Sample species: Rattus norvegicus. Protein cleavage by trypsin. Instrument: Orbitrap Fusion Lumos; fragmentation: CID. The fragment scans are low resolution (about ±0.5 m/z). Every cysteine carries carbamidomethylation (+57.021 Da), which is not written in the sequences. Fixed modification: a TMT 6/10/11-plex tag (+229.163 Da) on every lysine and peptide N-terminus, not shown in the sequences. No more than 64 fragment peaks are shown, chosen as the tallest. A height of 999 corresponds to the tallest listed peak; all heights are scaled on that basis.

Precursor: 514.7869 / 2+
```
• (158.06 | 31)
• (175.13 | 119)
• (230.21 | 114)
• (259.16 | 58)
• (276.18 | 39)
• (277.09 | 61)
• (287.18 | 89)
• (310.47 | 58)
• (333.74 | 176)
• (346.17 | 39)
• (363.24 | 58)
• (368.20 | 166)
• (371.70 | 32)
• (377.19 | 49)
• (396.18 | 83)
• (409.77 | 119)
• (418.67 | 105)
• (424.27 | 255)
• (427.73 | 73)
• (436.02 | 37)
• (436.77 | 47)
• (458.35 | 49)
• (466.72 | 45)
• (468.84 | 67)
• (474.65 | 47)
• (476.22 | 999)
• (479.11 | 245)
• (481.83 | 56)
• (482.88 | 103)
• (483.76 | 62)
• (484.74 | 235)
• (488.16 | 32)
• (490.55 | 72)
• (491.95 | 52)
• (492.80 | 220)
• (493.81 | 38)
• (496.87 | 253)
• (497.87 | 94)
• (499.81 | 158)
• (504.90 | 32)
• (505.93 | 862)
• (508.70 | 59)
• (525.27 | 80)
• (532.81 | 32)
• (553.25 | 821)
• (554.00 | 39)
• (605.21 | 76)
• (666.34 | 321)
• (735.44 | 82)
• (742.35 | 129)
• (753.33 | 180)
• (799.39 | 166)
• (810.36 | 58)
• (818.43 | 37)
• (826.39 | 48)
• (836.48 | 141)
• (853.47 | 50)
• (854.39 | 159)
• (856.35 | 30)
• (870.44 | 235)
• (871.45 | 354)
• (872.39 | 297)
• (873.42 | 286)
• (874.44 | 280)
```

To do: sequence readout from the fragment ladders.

The precursor's neutral mass is 1027.559 Da, given m/z 514.7869 and charge 2+.

y ions read from the C-terminal end; the starting point is water plus a proton (19.018):
y1 175.13: +156.11 = R
y2 276.18: +101.05 = T
y3 363.24: +87.06 = S
y4 476.22: +112.98 = L/I
y5 605.21: +128.99 = E
y6 742.35: +137.14 = H
Remaining mass between the last y ion and MH+: 286.22 = G with the terminal +229.16

b ladder, starting at 1.007 for a proton, read from the N-terminus:
b1 287.18: +286.17 = G with the terminal +229.16
b2 424.27: +137.09 = H
b3 553.25: +128.98 = E
b4 666.34: +113.09 = L/I
b5 753.33: +86.99 = S
b6 854.39: +101.06 = T
Last b ion to MH+ minus water: 156.17 = R

The spectrum is assigned to GHELSTR, calculated mass 1027.561 Da. Caveat: nothing in these steps tells L from I.

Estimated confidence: near certain
Peaks accounted for:
mz,ion
476.22,y(4)
505.93,precursor-H2O(2+)
553.25,b(3)
666.34,b(4)
424.27,b(2)
753.33,b(5)
333.74,b(4)(2+)
854.39,b(6)
836.48,b(6)-H2O
742.35,y(6)
175.13,y(1)
287.18,b(1)
396.18,a(2)
735.44,b(5)-H2O
525.27,a(3)
605.21,y(5)
363.24,y(3)
826.39,a(6)
276.18,y(2)
346.17,y(3)-NH3
371.70,y(6)(2+)
158.06,y(1)-NH3